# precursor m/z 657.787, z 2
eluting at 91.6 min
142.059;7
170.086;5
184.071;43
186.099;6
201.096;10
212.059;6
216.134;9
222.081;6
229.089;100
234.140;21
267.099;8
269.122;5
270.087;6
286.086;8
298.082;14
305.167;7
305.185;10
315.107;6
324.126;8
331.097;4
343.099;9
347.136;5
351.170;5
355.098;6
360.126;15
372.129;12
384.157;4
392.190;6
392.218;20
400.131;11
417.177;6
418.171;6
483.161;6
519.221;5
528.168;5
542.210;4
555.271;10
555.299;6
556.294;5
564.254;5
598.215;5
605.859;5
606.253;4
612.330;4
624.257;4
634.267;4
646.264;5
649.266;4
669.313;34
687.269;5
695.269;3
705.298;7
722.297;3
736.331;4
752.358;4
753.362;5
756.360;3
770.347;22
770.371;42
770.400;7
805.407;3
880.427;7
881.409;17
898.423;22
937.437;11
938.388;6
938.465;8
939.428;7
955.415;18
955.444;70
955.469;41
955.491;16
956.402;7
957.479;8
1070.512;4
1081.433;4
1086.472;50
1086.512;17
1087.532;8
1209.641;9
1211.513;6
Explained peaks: a2 201.10, y2-H2O 216.13, b2 229.09, y3 305.19, y4 392.22, b4-NH3 400.13, internal-MGQT 418.17, y5 555.27, b6 646.26, prec-NH3^2+ 649.27, y6 669.31, y7-H2O 752.36, y7 770.37, y8-H2O 880.43, y8-NH3 881.41, y8 898.42, y9-H2O 937.44, y9 955.44, b10 1081.43, y10 1086.47
Best match: [Carbamidomethyl]-GNMGQTNYSASK, probability 0.70
Observed mass: 1313.559 Da

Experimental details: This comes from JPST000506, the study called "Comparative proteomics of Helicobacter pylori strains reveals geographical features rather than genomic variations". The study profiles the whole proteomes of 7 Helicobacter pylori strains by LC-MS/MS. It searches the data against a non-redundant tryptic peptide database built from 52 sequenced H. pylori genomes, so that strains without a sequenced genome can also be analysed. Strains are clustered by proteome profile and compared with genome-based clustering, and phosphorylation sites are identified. Experimental condition: organism: Helicobacter pylori. Cleaved with trypsin.